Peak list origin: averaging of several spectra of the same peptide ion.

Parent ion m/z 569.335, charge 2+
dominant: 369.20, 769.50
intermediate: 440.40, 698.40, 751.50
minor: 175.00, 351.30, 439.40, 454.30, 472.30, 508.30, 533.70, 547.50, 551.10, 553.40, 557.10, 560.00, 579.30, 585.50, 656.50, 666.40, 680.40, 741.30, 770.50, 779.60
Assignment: GDSVILIAPPR
Probability: 99%
Alternatives: none found
Molecular formula: C51H88N14O15 | Share of listed intensity explained: 93%
Peaks accounted for: y3 (369.20), b8 (769.50), y4 (440.40), b7 (698.40), b8-H2O (751.50), y5 (553.40), y6 (666.40), b7-H2O (680.40), y3-H2O (351.30), b8 iso1 (770.50), y7 (779.60), b5 (472.30), b6 (585.50), b5-H2O (454.30)

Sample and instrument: The sample was obtained from Schizosaccharomyces pombe. Tandem mass spectra were obtained by CID. Low-resolution MS/MS; allow 0.5 m/z on fragment masses.